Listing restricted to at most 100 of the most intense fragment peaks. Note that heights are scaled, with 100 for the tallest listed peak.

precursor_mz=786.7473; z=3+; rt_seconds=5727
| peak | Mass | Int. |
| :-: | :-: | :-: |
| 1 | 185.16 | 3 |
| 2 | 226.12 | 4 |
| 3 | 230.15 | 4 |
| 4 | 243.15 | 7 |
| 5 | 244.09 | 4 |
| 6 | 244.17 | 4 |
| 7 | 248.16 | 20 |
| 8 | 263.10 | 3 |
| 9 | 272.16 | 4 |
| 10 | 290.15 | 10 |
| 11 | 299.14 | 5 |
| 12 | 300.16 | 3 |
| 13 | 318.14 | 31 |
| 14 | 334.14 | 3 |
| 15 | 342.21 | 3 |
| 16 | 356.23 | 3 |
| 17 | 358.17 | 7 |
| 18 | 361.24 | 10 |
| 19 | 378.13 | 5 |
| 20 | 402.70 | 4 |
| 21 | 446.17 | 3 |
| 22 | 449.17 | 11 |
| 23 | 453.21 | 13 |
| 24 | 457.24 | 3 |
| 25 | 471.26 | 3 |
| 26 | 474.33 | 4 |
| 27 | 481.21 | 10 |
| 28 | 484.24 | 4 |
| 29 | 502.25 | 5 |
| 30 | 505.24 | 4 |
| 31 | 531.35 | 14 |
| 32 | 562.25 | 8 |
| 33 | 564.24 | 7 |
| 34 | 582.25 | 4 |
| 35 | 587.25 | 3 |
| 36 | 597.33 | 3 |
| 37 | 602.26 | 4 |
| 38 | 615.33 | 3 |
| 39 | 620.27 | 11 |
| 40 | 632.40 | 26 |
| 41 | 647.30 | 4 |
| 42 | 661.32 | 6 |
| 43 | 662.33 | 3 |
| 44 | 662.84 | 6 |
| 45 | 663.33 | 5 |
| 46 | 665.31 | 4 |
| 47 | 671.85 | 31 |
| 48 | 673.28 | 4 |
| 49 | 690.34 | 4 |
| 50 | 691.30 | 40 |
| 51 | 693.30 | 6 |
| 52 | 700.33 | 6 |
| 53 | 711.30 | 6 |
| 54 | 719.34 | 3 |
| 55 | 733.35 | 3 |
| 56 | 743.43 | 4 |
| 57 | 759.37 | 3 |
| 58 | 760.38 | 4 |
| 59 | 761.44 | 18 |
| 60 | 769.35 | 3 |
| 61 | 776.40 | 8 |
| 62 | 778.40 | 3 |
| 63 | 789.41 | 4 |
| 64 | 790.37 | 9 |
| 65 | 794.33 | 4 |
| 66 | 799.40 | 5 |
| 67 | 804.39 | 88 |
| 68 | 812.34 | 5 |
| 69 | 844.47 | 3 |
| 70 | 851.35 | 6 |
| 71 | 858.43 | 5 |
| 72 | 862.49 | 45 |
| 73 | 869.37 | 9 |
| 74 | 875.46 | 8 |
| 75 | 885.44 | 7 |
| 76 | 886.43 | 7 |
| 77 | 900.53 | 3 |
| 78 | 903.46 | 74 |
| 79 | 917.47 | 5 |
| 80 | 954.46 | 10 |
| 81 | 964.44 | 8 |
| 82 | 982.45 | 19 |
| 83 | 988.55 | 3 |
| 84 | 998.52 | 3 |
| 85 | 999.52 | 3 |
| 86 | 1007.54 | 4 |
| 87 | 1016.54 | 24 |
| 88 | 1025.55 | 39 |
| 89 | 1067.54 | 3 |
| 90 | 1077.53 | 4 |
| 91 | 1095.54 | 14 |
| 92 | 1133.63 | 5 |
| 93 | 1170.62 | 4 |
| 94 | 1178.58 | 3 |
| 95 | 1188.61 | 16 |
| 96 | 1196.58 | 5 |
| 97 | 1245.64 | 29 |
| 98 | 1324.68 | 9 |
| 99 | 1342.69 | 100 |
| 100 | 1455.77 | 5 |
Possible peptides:
  NKDFDAIVIPGYYTETGLITK [0.99]
Mods: none | Theoretical neutral mass: 2357.2155 Da | Error: +1.9 ppm
Annotated peaks: {"y2": 248.16, "y3": 361.24, "y4": 474.33, "y5": 531.35, "y6": 632.40, "y7": 761.44, "y8": 862.49, "y9": 1025.55, "y10": 1188.61, "y11": 1245.64, "y12": 1342.69, "y12++": 671.85, "y13": 1455.77, "b2": 243.15, "b3": 358.17, "b4": 505.24, "b5": 620.27, "b6": 691.30, "b7": 804.39, "b7++": 402.70, "b8": 903.46, "b9": 1016.54, "b11": 1170.62, "b14++": 799.40, "y2-H2O": 230.15, "y7-H2O": 743.43, "y8-H2O": 844.47, "y9-H2O": 1007.54, "y12-H2O": 1324.68, "y12-H2O++": 662.84, "y12-NH3++": 663.33, "b2-NH3": 226.12, "b5-H2O": 602.26, "b8-H2O": 885.44, "b8-NH3": 886.43, "b9-NH3": 999.52, "a7": 776.40, "a8": 875.46, "a9": 988.55, "int. DF": 263.10, "int. TGL": 272.16, "int. DAI": 300.16, "int. PGY": 318.14, "int. FDA": 334.14, "int. DFD": 378.13, "int. DFDA": 449.17, "int. PGYY": 481.21, "int. PGYYT": 582.25, "int. PGYYTE": 711.30}

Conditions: This sample is of Streptococcus mutans serotype C origin. Proteolytic enzyme: trypsin. Analysis was carried out on Q Exactive HF.